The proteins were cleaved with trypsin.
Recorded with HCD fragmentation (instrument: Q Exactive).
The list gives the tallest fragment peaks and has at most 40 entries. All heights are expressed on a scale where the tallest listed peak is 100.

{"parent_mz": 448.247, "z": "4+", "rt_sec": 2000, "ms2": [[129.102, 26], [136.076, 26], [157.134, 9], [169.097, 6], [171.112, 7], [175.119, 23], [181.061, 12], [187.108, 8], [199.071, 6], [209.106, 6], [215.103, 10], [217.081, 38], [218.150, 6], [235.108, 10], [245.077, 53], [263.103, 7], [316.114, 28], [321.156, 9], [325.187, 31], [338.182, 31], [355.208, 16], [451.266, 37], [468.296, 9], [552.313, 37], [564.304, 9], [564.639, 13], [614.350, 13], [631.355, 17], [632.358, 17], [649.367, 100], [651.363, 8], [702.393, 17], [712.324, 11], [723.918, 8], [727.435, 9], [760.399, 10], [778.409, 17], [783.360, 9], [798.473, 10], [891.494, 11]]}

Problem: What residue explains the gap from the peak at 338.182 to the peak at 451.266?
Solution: Spacing 113.084 -> leucine or isoleucine (L/I), residue mass 113.084.

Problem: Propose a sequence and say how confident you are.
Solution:
1) VDEALKDKLEPTLYR: very strong

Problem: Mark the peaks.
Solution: 175.119 -> y1 | 338.182 -> y2 | 451.266 -> y3 | 552.313 -> y4 | 649.367 -> y5 | 325.187 -> y5^2 | 778.409 -> y6 | 891.494 -> y7 | 723.918 -> y12^2 | 564.304 -> y14^3 | 215.103 -> b2 | 321.156 -> y2-17 | 631.355 -> y5-18 | 760.399 -> y6-18 | 187.108 -> a2 | 217.081 -> internal DE-28 | 245.077 -> internal DE | 316.114 -> internal DEA | 136.076 -> imm Y | 564.639 -> y14^3 iso1

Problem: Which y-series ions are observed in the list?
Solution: y1, y2, y3, y4, y5, y6, y7, y12 and y14.

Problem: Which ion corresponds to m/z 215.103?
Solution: At m/z 215.103 the ion is b2, which denotes the first 2 residues (VD), charge 1+.

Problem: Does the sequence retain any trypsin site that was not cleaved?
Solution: The sequence shows 2: after K6 and K8.

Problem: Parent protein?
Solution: Single-pass membrane and coiled-coil domain-containing protein 3 (SMCO3, A2RU48), residues 83 to 97.